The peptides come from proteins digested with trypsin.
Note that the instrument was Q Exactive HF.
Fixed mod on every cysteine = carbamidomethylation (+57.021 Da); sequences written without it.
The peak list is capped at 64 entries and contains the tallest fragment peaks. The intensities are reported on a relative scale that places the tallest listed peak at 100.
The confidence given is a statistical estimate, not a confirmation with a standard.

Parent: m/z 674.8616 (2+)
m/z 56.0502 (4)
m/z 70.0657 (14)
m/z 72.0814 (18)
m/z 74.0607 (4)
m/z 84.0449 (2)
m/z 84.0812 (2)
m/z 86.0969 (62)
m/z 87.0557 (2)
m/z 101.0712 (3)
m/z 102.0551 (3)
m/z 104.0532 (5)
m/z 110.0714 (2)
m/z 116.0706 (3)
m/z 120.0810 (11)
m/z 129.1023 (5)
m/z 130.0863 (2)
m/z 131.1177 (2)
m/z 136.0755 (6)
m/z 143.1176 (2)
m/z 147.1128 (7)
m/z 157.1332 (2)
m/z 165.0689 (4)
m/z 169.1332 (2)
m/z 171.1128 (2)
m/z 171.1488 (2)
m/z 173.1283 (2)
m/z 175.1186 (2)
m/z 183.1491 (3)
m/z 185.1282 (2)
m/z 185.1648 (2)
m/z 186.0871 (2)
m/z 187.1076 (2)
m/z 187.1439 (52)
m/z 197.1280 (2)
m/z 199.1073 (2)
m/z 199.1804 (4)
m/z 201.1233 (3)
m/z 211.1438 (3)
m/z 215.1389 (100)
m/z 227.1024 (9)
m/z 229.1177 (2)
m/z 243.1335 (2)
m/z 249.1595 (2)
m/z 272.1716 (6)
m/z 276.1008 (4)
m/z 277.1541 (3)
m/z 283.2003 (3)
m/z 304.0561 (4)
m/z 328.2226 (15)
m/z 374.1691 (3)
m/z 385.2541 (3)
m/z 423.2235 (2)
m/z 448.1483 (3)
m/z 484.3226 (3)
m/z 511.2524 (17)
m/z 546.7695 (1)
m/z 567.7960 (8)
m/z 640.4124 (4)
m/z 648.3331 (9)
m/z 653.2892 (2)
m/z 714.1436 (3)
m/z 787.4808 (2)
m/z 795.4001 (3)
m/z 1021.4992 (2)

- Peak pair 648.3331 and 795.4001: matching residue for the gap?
  The residue matching the gap of 147.0670 is phenylalanine (F), residue mass 147.0684.

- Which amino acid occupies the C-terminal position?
  Lysine, written K.

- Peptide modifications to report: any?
  No, none to report.

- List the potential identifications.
  TILPEFPQFEK [very high]

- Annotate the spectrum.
  y1 = 147.1128, y3 = 423.2235, y5 = 648.3331, y6 = 795.4001, y8 = 1021.4992, y8++ = 511.2524, y9++ = 567.7960, b2 = 215.1389, b3 = 328.2226, y1-H2O = 129.1023, y1-NH3 = 130.0863, b2-H2O = 197.1280, a1 = 74.0607, a2 = 187.1439, int LP-CO = 183.1491, int PE-CO = 199.1073, int LP = 211.1438, int PE = 227.1024, int PEF = 374.1691, immonium P = 70.0657, immonium E-H2O = 84.0449, immonium K-NH3 = 84.0812, immonium L/I = 86.0969, immonium Q = 101.0712, immonium E = 102.0551, immonium F = 120.0810

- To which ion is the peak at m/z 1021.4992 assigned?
  What appears at m/z 1021.4992 is y8, namely the last 8 residues (PEFPQFEK), charge 1+.

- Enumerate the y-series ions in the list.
  y1, y3, y5, y6, y8 and y9.

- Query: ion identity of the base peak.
  The ion observed at m/z 215.1389 is b2. It represents the first 2 residues (TI), charge 1+.

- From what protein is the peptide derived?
  60S acidic ribosomal protein P0 (CNAG_03577, J9VVZ9), residues 65 to 75.